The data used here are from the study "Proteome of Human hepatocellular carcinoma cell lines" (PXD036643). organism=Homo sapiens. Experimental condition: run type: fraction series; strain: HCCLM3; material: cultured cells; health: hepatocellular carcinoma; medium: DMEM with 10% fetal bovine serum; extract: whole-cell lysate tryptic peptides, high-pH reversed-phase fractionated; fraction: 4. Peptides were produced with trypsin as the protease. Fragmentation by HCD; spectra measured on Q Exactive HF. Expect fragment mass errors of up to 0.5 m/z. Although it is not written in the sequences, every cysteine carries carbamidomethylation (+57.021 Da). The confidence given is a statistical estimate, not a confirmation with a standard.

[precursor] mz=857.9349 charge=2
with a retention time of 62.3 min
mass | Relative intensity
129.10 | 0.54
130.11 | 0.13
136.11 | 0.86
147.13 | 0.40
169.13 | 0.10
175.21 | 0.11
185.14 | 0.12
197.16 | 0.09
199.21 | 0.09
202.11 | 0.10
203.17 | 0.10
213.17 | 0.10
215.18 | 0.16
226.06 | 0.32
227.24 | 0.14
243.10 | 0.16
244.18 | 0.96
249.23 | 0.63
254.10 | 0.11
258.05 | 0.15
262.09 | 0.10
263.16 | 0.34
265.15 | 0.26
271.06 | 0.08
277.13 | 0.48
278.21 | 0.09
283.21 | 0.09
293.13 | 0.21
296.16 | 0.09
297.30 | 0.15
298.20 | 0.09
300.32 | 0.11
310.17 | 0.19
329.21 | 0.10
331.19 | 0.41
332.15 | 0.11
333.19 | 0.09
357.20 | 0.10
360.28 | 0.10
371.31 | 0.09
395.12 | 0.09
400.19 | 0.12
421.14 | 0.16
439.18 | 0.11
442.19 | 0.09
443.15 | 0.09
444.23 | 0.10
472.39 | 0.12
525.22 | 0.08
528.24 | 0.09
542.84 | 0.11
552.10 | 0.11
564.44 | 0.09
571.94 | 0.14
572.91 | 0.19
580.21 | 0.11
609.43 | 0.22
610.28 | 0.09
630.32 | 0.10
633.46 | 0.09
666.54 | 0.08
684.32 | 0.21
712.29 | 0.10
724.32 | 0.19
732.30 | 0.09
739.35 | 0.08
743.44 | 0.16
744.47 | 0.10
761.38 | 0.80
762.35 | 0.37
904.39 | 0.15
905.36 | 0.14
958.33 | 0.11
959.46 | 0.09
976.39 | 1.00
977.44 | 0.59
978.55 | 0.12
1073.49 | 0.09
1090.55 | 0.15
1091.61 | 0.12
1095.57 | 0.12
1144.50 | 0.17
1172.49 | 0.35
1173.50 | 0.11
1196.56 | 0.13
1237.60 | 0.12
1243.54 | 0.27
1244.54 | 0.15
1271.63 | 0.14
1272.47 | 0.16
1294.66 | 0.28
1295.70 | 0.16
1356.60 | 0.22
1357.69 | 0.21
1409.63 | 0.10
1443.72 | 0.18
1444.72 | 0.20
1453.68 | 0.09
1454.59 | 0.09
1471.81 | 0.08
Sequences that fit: {"YEQGFITDPVVLSPK, carrying a sodium ion in place of a proton (+21.982 Da) at an undetermined site": "probable"}
Species: Homo sapiens
Neutral mass: 1713.855 Da
Peak assignments: 976.39 = b8 | 244.18 = y2 | 129.10 = y1-H2O | 331.19 = y3 | 147.13 = y1 | 1172.49 = b10 | 226.06 = y2-H2O | 1294.66 = y12 | 265.15 = a2 | 293.13 = b2 | 1443.72 = a13 | 1295.70 = y12 M+1 | 421.14 = b3 | 1090.55 = y10 | 1271.63 = b11 | 1237.60 = y11 | 1091.61 = y10 M+1 | 1173.50 = b10 M+1 | 958.33 = b8-H2O | 444.23 = y4 | 1073.49 = b9 | 1453.68 = b13-H2O | 739.35 = y7 | 1471.81 = b13